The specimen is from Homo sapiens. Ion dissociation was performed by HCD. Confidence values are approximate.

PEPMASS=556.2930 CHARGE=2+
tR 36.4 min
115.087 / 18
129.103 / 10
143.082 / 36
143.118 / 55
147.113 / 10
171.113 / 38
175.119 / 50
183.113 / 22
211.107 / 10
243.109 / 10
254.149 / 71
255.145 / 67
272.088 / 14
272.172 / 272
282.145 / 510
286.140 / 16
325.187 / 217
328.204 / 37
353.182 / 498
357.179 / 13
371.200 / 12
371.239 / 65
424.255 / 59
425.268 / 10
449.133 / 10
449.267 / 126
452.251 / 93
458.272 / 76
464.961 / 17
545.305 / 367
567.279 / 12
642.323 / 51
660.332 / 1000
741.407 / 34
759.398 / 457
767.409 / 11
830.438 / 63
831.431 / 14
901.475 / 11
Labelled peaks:
115.087: internal-AA-CO
143.082: internal-AA
143.118: internal-VA-CO
171.113: internal-VA
175.119: y1
183.113: a2
211.107: b2
254.149: a3
255.145: y2-NH3
272.172: y2
282.145: b3
286.140: internal-AVD
325.187: a4
353.182: b4
357.179: internal-AAVD
371.200: y7-H2O++
371.239: y3
424.255: a5
452.251: b5
458.272: y4
545.305: y5
567.279: b6
642.323: y6-H2O
660.332: y6
759.398: y7
830.438: y8
901.475: y9
Best match: (pyro)-QVAAVDSSVPR, probability 99%
Modified residues: cyclisation to pyroglutamate on the N-terminus
Mass error: +4.1 ppm
Intensity explained: 93%
From protein: Myeloid differentiation primary response protein MyD88 (MYD88, Q99836)
Order not shown by the fragments: Q1-V2